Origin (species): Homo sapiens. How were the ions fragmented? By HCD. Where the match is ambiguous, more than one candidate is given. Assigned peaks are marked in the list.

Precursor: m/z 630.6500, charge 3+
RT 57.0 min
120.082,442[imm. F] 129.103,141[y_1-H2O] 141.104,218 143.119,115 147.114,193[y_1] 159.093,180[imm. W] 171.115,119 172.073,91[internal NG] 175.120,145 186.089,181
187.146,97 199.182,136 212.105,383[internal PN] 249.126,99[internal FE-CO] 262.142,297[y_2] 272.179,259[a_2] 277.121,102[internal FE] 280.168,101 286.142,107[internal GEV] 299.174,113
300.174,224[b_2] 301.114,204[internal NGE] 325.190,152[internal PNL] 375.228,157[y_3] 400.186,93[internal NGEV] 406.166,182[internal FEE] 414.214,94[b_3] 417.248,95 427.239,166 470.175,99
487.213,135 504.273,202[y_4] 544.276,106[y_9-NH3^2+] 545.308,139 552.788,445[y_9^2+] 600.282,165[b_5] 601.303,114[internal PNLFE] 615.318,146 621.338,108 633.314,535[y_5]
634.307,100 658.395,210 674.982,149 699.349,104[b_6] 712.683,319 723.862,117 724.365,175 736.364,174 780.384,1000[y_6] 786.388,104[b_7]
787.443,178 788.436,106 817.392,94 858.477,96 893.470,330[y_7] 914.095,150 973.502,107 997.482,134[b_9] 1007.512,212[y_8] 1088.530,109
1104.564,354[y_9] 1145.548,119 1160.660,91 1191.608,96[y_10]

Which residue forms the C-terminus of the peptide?
The residue is lysine (K).

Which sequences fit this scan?
1. IWNGEVSPNLFEEIDK (confidence 99%)

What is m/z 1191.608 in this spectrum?
m/z 1191.608 is identified as y_10, representing the last 10 residues (SPNLFEEIDK), charge 1+.

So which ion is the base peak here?
m/z 780.384 is y_6: the last 6 residues (FEEIDK), charge 1+.